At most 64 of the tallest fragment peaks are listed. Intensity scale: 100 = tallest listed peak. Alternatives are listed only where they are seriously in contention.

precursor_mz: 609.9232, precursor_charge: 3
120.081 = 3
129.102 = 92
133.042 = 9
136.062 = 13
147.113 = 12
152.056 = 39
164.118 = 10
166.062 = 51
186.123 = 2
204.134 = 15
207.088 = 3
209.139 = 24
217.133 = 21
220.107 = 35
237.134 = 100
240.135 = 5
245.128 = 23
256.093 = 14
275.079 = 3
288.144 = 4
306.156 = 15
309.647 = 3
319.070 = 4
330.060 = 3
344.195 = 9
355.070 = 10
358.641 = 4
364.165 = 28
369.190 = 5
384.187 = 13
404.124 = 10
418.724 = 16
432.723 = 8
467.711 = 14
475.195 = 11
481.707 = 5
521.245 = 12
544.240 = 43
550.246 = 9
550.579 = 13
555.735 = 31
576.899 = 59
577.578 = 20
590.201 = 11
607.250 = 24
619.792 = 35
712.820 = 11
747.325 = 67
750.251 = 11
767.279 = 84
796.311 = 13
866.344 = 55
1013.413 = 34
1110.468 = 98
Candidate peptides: {"VHS[Phospho]GEKPFVC[Carbamidomethyl]NEC[Carbamidomethyl]GK": "99%"}
Chemical formula: C73H115N22O27PS2; Matched intensity: 73%; Bonds covered: 12 of 14; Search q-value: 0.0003; Protein: Zinc finger protein 460 (ZNF460, Q14592); Protein's organism: Homo sapiens
Identified fragments: 147.11 = y1, 204.13 = y2, 364.17 = y3, 607.25 = y5, 767.28 = y6, 866.34 = y7, 1013.41 = y8, 1110.47 = y9, 555.74 = y9^2+, 619.79 = y10^2+, 712.82 = y12^2+, 796.31 = y13^2+, 576.90 = y14^3+, 237.13 = b2, 590.20 = b5, 481.71 = b8^2+, 129.10 = y1-H2O, 186.12 = y2-H2O, 475.20 = y4-H2O, 750.25 = y6-NH3, 747.33 = y13-H3PO4^2+, 306.16 = b3-H3PO4, 432.72 = b8-H3PO4^2+, 209.14 = a2, 217.13 = internal PF-CO, 245.13 = internal PF, 275.08 = internal C[Carbamidomethyl]N, 344.20 = internal PFV, 404.12 = internal C[Carbamidomethyl]NE, 120.08 = Imm-F, 133.04 = Imm-C(cam)

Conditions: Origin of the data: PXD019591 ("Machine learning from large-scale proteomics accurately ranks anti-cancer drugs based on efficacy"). The material is from Homo sapiens. Sample details: material: cancer cell line. Digestion of the proteins employed trypsin. Acquisition instrument: Q Exactive Plus.